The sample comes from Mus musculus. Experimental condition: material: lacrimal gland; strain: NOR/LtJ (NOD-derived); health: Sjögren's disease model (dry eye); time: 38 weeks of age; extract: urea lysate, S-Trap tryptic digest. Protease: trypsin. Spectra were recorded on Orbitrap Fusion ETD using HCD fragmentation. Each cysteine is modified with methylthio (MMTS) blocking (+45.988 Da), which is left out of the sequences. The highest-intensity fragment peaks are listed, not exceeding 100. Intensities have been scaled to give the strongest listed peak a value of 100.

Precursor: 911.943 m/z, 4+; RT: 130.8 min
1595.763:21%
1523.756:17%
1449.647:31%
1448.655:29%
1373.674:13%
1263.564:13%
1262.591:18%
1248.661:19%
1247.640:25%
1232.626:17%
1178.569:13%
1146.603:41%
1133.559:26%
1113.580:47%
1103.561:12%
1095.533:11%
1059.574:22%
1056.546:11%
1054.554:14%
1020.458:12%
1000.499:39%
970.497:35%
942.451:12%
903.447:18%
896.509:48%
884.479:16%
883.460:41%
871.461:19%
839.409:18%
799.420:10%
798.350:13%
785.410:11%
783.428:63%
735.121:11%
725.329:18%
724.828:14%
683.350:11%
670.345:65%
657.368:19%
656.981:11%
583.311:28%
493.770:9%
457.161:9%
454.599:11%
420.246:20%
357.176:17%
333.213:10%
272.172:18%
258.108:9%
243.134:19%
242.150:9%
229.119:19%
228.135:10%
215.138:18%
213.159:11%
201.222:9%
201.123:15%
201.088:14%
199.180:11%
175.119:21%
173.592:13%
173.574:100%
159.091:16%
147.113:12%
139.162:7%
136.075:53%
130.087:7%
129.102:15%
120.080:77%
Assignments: 147.113 = y1, 333.213 = y3, 420.246 = y4, 583.311 = y5, 670.345 = y6, 783.428 = y7, 896.509 = y8, 1059.574 = y9, 1146.603 = y10, 1247.640 = y11, 1523.756 = y13, 243.134 = b2, 871.461 = b7, 1000.499 = b8, 1113.580 = b9, 1262.591 = b10, 1448.655 = b12, 724.828 = b12²⁺, 798.350 = b13²⁺, 129.102 = y1-H2O, 130.087 = y1-NH3, 215.138 = a2, 201.088 = int(AE), 201.123 = int(LS), 228.135 = int(QV), 229.119 = int(VE), 258.108 = int(EQ), 357.176 = int(VEQ), 120.080 = imm F, 136.075 = imm Y, 725.329 = b12²⁺ M+1, 1449.647 = b12 M+1
Call: LETLREEELCGEFVEQVAEFTSYILSYSSVK 99%
PTMs: only the fixed ones | Molecular formula: C162H250N36O55S2 | Calculated monoisotopic mass: 3643.7314 Da | Backbone bonds with an ion: 18 of 30 | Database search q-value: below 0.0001 | Protein match: Guanylate-binding protein 2 (Gbp2, Q9Z0E6) | Residues: 248-278 | Species: Mus musculus | Measured neutral mass: 3643.743 Da | Stretches of unproven order: L1-E2, T3-E7, G11-E12, V14-A18, E19-F20, S29-V30